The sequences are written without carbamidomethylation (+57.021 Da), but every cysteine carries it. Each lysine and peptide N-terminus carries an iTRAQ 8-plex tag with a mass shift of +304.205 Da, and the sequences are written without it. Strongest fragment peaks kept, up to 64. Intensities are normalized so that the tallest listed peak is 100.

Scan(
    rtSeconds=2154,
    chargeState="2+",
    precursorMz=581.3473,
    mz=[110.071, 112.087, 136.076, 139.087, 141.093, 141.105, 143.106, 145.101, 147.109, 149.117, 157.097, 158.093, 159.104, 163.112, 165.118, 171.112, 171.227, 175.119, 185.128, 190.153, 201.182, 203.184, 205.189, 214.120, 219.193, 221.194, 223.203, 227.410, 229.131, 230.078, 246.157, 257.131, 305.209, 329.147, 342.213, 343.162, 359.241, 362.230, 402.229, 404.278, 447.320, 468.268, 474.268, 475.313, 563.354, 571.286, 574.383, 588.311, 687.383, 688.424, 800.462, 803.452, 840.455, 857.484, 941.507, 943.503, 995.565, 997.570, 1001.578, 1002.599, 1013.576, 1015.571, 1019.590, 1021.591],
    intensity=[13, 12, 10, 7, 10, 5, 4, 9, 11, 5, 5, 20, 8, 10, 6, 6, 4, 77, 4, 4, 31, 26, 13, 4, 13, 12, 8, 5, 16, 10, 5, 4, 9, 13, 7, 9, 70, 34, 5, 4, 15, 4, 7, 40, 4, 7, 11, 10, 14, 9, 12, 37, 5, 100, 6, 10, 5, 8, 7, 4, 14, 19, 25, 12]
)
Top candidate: GLVNDLAR [99%]
PTMs: only the fixed ones | Formula: C43[13C]7H88N15[15N]O15 | Theoretical neutral mass: 1160.6820 Da | Mass error: -1.7 ppm | Matched intensity: 48% | Cleavages seen: 7 of 7 | From protein: HECT-type E3 ubiquitin transferase (HUWE1, A0A452FFI7) | Taxon: Capra hircus | Residues whose order the peaks leave open: none
Matched peaks:
112.087,imm(R-NH3)
158.093,y1-NH3
175.119,y1
185.128,int LA
214.120,int VN
229.131,y2-NH3
230.078,int ND
246.157,y2
329.147,int VND
342.213,y3-NH3
343.162,int NDL
359.241,y3
362.230,b1
447.320,a2
474.268,y4
475.313,b2
571.286,y5-NH3
574.383,b3
588.311,y5
687.383,y6
688.424,b4
800.462,y7
803.452,b5

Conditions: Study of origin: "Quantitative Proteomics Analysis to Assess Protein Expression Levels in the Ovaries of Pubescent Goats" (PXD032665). The sample analysed here came from Capra hircus. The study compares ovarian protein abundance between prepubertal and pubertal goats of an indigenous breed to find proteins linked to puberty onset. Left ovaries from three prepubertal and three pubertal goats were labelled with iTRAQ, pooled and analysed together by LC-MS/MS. Proteolytic enzyme: trypsin. Instrument used: Q Exactive HF.